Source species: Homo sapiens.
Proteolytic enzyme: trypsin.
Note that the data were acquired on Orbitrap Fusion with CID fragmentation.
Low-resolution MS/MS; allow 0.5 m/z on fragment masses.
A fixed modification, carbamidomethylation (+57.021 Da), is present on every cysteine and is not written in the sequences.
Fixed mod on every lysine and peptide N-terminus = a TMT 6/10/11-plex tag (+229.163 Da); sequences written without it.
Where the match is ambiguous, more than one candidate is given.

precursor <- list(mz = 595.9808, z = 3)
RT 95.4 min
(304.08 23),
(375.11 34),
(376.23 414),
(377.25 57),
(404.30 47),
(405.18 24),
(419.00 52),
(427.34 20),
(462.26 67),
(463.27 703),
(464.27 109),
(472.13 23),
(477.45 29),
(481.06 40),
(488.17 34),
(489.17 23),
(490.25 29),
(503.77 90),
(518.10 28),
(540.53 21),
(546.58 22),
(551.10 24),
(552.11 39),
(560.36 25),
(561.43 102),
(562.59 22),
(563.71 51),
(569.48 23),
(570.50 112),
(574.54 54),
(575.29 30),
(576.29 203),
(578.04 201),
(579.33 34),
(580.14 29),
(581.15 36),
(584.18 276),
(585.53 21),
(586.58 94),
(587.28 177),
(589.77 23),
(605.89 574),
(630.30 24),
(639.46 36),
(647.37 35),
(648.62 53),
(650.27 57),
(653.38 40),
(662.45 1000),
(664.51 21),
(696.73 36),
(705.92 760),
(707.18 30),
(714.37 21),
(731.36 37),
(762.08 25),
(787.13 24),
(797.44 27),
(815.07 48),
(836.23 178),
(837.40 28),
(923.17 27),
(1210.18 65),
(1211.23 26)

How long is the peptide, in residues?
Its length is 11 residues.

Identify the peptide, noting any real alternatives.
M(ox)CLWSTDAISK, 99%

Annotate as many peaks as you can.
662.45 (b9 2+), 463.27 (y2), 605.89 (b8 2+), 376.23 (y1), 576.29 (y3), 836.23 (b4), 570.50 (b7 2+), 464.27 (y2 M+1), 561.43 (b7-H2O 2+), 503.77 (b6-H2O 2+), 462.26 (b5 2+), 650.27 (b3), 647.37 (y4), 837.40 (b4 M+1)

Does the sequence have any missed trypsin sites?
The peptide contains none.